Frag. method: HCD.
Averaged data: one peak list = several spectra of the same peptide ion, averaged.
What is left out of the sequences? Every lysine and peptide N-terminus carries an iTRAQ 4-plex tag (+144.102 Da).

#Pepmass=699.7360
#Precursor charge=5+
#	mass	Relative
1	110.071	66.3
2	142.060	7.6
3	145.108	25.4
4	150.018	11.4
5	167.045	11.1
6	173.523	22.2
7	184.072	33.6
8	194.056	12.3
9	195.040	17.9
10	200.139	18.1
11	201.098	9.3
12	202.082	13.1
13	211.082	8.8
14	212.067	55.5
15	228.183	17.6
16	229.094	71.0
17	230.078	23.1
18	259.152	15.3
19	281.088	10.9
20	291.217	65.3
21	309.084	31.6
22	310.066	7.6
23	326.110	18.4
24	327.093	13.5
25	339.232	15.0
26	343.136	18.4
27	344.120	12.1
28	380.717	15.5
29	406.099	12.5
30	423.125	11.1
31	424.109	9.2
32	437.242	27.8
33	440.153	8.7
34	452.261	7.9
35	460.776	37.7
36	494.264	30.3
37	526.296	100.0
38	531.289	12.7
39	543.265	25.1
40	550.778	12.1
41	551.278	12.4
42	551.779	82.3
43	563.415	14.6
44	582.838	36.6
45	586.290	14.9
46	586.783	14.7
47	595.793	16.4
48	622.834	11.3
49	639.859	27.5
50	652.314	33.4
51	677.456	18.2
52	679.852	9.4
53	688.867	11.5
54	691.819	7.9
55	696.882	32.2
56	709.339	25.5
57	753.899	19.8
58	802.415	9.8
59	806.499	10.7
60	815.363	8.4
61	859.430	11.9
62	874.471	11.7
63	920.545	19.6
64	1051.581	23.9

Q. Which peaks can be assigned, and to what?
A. 291.217 = y1 +K, 563.415 = y2 +K, 677.456 = y3 +N, 339.232 = y3^2, 806.499 = y4 +E, 920.545 = y5 +N, 460.776 = y5^2, 1051.581 = y6 +M, 526.296 = y6^2, 582.838 = y7^2 +I, 639.859 = y8^2 +N, 696.882 = y9^2 +N, 753.899 = y10^2 +N, 259.152 = b1 +N, 437.242 = b5^2, 494.264 = b6^2 +N, 551.779 = b7^2 +D, 652.314 = b9^2 +SN, 709.339 = b10^2 +N, 452.261 = y5-NH3^2, 802.415 = y11-NH3^2, 859.430 = y12-NH3^2, 543.265 = b7-NH3^2, 586.290 = b8-H2O^2, 586.783 = b8-NH3^2, 184.072 = internal-SN-H2O, 201.098 = internal-NN-CO, 202.082 = internal-SN, 229.094 = internal-NN, 230.078 = internal-ND, 343.136 = internal-NNN, 344.120 = internal-NND, 145.108 = tag ion

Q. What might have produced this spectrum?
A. NKNNNNDSNNNNDNNNNNIMNENKK
Posterior probability: 0.99